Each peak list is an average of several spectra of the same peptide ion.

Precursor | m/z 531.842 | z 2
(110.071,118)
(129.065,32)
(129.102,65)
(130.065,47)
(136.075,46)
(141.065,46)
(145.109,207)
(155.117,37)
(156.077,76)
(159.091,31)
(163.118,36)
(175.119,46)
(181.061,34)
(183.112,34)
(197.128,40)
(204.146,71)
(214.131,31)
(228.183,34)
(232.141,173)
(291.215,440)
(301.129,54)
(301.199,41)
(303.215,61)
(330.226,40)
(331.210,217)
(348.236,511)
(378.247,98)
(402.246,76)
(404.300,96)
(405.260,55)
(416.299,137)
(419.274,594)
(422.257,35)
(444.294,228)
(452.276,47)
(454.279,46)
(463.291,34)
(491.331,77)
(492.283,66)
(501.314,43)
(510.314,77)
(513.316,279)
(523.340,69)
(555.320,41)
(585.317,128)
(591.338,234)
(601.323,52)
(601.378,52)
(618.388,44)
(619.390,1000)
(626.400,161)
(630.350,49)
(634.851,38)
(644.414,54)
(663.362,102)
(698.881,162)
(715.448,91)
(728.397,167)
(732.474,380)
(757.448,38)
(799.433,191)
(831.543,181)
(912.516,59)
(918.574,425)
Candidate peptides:
  (+144.10)-SVLSLAGK(+144.10) (very high)
Mods: an iTRAQ 4-plex tag on the N-terminus and an iTRAQ 4-plex tag on K8 | Order not fixed by the main ion series: S4-L5
Ion assignments: 129.065 -> internal AG | 145.109 -> intact tag | 204.146 -> a1 | 232.141 -> b1 | 291.215 -> y1 | 303.215 -> a2 | 330.226 -> y2-H2O | 331.210 -> b2 | 348.236 -> y2 | 402.246 -> y3-NH3 | 416.299 -> a3 | 419.274 -> y3 | 444.294 -> b3 | 513.316 -> b4-H2O | 601.378 -> y5-H2O | 619.390 -> y5 | 626.400 -> b5-H2O | 644.414 -> b5 | 715.448 -> b6 | 732.474 -> y6 | 831.543 -> y7

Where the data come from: Biological source: Plasmodium falciparum. Acquired with HCD fragmentation.